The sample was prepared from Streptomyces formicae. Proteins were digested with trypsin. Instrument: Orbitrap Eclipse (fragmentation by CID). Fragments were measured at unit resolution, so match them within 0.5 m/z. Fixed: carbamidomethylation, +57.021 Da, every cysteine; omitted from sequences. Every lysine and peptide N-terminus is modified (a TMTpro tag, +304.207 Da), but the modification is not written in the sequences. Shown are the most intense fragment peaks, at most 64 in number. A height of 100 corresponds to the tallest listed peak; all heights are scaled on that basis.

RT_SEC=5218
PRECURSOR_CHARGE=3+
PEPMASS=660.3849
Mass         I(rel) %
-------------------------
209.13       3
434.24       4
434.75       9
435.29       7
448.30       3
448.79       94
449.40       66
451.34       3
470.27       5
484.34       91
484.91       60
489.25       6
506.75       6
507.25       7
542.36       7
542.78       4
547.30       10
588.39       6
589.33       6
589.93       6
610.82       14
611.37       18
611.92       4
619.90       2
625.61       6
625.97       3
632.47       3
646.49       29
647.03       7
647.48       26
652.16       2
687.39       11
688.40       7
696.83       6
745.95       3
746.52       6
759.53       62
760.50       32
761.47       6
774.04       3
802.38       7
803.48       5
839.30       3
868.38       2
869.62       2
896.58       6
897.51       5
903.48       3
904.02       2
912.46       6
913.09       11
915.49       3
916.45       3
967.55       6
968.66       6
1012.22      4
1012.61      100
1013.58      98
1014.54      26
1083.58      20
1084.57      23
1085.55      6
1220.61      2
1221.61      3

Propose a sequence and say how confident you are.
EIVIHAPLDVVWQR
Est. probability: 0.99
Runners-up: none in contention

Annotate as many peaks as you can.
mz,ion
434.24,b1
448.79,b5^2+
484.34,b6^2+
489.25,y3
506.75,y8^2+
542.36,y9^2+
547.30,b2
588.39,y4
610.82,y10^2+
646.49,b3
647.03,b9^2+
687.39,y5
745.95,b11^2+
759.53,b4
760.50,b4 isotope
802.38,y6
896.58,b5
915.49,y7
967.55,b6
1012.61,y8
1083.58,y9
1220.61,y10

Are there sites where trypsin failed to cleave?
The peptide contains none.